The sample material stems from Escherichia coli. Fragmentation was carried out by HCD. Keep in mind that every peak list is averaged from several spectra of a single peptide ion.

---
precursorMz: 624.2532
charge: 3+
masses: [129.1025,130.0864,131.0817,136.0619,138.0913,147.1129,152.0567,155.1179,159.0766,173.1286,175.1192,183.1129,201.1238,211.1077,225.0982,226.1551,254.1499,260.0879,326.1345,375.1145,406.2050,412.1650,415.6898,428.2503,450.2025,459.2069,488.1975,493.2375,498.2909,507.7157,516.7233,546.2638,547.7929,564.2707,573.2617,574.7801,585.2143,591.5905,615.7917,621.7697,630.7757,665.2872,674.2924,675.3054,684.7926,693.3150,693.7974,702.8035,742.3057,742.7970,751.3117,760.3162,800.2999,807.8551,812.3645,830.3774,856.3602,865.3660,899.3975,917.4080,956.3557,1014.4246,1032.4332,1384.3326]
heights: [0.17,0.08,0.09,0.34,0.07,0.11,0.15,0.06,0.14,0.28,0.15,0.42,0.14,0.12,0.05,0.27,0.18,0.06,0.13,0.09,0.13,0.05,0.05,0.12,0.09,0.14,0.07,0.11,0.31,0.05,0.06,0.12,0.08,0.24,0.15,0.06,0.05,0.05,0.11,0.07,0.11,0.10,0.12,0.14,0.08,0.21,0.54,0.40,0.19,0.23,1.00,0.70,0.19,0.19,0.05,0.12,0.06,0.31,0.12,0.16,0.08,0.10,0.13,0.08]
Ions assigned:
- a2, 131.0817
- b2, 159.0766
- int. SI-28, 173.1286
- y1, 175.1192
- int. SI-18, 183.1129
- int. SI, 201.1238
- int. SH, 225.0982
- b3-18, 254.1499
- y4, 406.2050
- y8^2, 415.6898
- y9-18^2, 450.2025
- y9^2, 459.2069
- y5, 493.2375
- y10-18^2, 507.7157
- y10^2, 516.7233
- y6-18, 546.2638
- y6, 564.2707
- y11^2, 573.2617
- parent-98^3, 591.5905
- y12-18^2, 621.7697
- y12^2, 630.7757
- y13-98^2, 665.2872
- y7-18, 675.3054
- y7, 693.3150
- y14-98^2, 693.7974
- y15-98^2, 751.3117
- y15^2, 800.2999
- y16-98^2, 807.8551
- y8-18, 812.3645
- y8, 830.3774
- b9-98, 856.3602
- y9-18, 899.3975
- y9, 917.4080
- y10-18, 1014.4246
- y10, 1032.4332
Likeliest peptide: ASIDGS[Phospho]DLDSHEASSGSR (confidence 0.99)
Elemental formula: C69H112N23O36P
Backbone bonds with an ion: 12 of 17
Protein match: Protein TraG (traG, P33790)
Protein's organism: Escherichia coli